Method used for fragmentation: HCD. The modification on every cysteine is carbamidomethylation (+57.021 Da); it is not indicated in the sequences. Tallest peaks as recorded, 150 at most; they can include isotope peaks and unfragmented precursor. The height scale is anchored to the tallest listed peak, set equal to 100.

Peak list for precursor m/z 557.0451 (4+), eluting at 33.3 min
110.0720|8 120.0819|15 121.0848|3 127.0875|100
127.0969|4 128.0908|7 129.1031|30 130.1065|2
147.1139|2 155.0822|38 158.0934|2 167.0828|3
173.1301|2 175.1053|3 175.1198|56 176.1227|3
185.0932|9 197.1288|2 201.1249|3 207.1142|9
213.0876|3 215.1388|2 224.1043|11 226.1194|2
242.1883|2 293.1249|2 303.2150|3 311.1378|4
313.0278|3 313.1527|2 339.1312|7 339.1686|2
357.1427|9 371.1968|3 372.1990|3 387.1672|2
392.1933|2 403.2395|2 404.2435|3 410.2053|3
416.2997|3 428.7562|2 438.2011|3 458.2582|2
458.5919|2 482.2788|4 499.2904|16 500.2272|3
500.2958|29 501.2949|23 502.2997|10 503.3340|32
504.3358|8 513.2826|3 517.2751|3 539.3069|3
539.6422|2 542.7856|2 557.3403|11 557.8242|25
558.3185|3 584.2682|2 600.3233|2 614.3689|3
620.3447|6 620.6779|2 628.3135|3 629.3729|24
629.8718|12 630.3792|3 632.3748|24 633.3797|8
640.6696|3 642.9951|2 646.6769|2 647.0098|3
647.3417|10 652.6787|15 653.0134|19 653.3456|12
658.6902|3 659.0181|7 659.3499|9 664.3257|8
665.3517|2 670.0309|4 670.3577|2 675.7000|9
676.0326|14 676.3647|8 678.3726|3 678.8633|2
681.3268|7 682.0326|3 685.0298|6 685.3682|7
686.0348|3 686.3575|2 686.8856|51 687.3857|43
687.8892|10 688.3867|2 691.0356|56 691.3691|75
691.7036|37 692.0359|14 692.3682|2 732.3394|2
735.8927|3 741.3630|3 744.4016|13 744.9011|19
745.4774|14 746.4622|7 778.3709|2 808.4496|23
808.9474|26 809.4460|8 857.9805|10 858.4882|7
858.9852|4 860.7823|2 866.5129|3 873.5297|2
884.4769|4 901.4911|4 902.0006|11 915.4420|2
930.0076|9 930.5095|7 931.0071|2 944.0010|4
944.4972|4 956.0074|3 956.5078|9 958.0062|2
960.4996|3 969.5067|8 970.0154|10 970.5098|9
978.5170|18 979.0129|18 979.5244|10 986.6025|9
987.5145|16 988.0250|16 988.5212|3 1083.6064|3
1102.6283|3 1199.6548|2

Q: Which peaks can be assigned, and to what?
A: {"175.12": "y1", "303.22": "y2", "416.30": "y3", "503.33": "y4", "632.37": "y5", "873.53": "y7", "986.60": "y8", "629.37": "y10^2", "686.89": "y11^2", "458.26": "y11^3", "744.40": "y12^2", "808.45": "y13^2", "539.31": "y13^3", "857.98": "y14^2", "901.49": "y15^2", "930.01": "y16^2", "620.34": "y16^3", "987.51": "y17^2", "658.69": "y17^3", "691.04": "y18^3", "155.08": "b2", "158.09": "y1-17", "614.37": "y5-18", "428.76": "y7-17^2", "678.37": "y11-17^2", "735.89": "y12-17^2", "978.52": "y17-18^2", "732.34": "b14-17^2", "127.09": "a2", "173.13": "int SL-28", "185.09": "int PN[Deamidated]-28", "201.12": "int SL", "213.09": "int PN[Deamidated]", "242.19": "int LK", "357.14": "int PN[Deamidated]GS", "371.20": "int QIE", "387.17": "int DDR", "513.28": "int RDLQ", "128.09": "a2 M+1", "176.12": "y1 M+1", "458.59": "y11^3 M+1", "504.34": "y4 M+1", "539.64": "y13^3 M+1", "620.68": "y16^3 M+1", "629.87": "y10^2 M+1", "630.38": "y10^2 M+2", "633.38": "y5 M+1", "687.39": "y11^2 M+1", "687.89": "y11^2 M+2", "688.39": "y11^2 M+3", "691.37": "y18^3 M+1", "691.70": "y18^3 M+2", "692.04": "y18^3 M+3", "744.90": "y12^2 M+1", "808.95": "y13^2 M+1", "809.45": "y13^2 M+2", "858.49": "y14^2 M+1", "858.99": "y14^2 M+2", "930.51": "y16^2 M+1", "931.01": "y16^2 M+2", "979.01": "y17-18^2 M+1", "988.03": "y17^2 M+1", "988.52": "y17^2 M+2"}

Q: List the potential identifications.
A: GPPN[Deamidated]GSVKDDRDLQIESLKR
ID confidence: confident

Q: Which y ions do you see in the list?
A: y1, y2, y3, y4, y5, y7, y8, y10, y11, y12, y13, y14, y15, y16, y17 and y18.